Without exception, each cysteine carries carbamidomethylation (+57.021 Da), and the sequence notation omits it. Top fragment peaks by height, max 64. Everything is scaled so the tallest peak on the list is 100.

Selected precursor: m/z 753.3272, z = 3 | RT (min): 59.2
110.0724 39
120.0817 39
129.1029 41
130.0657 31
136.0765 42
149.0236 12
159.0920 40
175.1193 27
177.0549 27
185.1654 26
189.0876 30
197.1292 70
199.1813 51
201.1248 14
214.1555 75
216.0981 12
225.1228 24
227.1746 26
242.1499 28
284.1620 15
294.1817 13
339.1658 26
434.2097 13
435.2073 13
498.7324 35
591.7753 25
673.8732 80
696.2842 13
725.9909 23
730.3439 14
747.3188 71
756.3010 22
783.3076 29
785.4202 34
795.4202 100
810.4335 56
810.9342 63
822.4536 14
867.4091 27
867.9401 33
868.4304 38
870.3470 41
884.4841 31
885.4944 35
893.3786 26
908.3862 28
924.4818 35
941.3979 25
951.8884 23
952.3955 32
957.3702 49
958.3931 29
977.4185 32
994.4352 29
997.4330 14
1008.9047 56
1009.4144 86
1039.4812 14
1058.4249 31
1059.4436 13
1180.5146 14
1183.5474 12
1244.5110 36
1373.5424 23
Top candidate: QLNSGTFHEWTSSSNM[+15.9949]MER
Certainty: likely
Also possible: QLNSGTFHEWTSSSNMM[+15.9949]ER - long shot
Protein match: Serpin B11 (SERPINB11, Q96P15); Protein positions: 262-280
Assigned peaks (best match):
175.12 y1
435.21 y3
696.28 y5
783.31 y6
870.35 y7
957.37 y8
1058.42 y9
1244.51 y10
1373.54 y11
908.39 y15 2+
951.89 y16 2+
1008.90 y17 2+
242.15 b2
893.38 y8-CH4SO
225.12 b2-NH3
339.17 b3-NH3
730.34 b7-H2O
867.41 b8-H2O
434.21 b8-H2O 2+
997.43 b9-NH3
498.73 b9-H2O 2+
591.78 b10-H2O 2+
214.16 a2
747.32 prec-H2O 3+
110.07 imm. H
120.08 imm. F
159.09 imm. W
952.40 y16 2+ M+1
1009.41 y17 2+ M+1

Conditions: The sample material stems from Homo sapiens. The proteins were cleaved with trypsin. Fragmentation | HCD.